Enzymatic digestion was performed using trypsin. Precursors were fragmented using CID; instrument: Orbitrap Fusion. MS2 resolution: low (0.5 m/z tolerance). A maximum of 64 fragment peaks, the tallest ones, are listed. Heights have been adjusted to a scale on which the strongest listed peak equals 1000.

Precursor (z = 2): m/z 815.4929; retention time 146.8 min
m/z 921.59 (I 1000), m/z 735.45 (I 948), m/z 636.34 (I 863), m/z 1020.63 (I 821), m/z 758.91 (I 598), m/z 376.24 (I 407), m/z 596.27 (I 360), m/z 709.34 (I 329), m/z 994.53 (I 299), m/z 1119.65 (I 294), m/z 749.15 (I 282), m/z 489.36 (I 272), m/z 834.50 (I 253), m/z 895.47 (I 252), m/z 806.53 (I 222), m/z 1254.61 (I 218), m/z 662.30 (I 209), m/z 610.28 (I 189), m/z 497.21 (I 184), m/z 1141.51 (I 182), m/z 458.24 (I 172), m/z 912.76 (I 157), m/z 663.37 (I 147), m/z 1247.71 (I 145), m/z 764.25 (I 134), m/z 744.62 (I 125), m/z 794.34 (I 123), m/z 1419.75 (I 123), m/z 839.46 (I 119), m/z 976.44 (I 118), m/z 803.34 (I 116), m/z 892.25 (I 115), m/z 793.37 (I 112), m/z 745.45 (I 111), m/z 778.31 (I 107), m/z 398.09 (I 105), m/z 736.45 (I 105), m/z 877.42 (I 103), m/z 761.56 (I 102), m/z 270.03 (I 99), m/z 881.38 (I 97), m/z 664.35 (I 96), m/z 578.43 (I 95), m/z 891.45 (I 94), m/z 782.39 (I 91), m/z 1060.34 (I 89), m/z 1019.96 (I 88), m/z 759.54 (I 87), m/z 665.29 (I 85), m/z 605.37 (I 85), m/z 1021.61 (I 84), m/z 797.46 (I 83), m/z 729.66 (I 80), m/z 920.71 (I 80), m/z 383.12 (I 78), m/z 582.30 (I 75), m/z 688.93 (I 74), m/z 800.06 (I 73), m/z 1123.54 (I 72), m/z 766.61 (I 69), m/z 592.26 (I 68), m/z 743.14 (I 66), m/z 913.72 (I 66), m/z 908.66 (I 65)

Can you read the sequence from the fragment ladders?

Converting the precursor at m/z 815.4929 (2+) to neutral mass gives 1628.971 Da.

Reading from the C-terminal end, the y series starts at water plus a proton (19.018):
y1 376.24: +357.22 = K(+229.16)
y2 489.36: +113.12 = L/I
y3 636.34: +146.98 = F
y4 735.45: +99.11 = V
y5 834.50: +99.05 = V
y6 921.59: +87.09 = S
y7 1020.63: +99.04 = V
y8 1119.65: +99.02 = V
y9 1247.71: +128.06 = Q
y11 1419.75: +172.04 = a gap that fits A + T, or D + G (order open)
Intact peptide (MH+) less the final y ion: 210.23 = a gap that fits L/I + P (order open)

In the b series, reading runs from the N-terminus and begins at a proton (1.007):
b? 383.12: +382.11 = a gap (residues unknown)
b? 610.28: +227.16 = a gap that fits A + R, or L/I + N, or Q + V (order open)
b? 709.34: +99.06 = V
b? 895.47: +186.13 = a gap that fits W, or A + D, or E + G, or S + V (order open)
b? 994.53: +99.06 = V
b? 1141.51: +146.98 = F
b? 1254.61: +113.10 = L/I
How far from the last b ion to MH+ minus water? 357.36 = K(+229.16)

Together the steps give <210.23><172.04>QVVSVVFLK(+229.16), with each open stretch written as its mass. L stands for leucine or isoleucine, which have the same mass.

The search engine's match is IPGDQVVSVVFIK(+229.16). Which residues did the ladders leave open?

210.23 Da is IP, whose residues add up to 210.137.
172.04 Da is GD, whose residues add up to 172.048.
Peptide mass: 1628.970 Da (calculated).

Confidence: firm, 99%
Fragment ions: y1 376.24, b4 383.12, y2 489.36, a6 582.30, b6-H2O 592.26, b6 610.28, y3 636.34, b7 709.34, y4 735.45, y4 isotope 736.45, y12 2+ 758.91, b8-H2O 778.31, precursor-H2O 2+ 806.53, y5 834.50, b9-H2O 877.42, b9 895.47, y6 921.59, b10-H2O 976.44, b10 994.53, y7 1020.63, y7 isotope 1021.61, y8 1119.65, b11-H2O 1123.54, b11 1141.51, y9 1247.71, b12 1254.61, y11 1419.75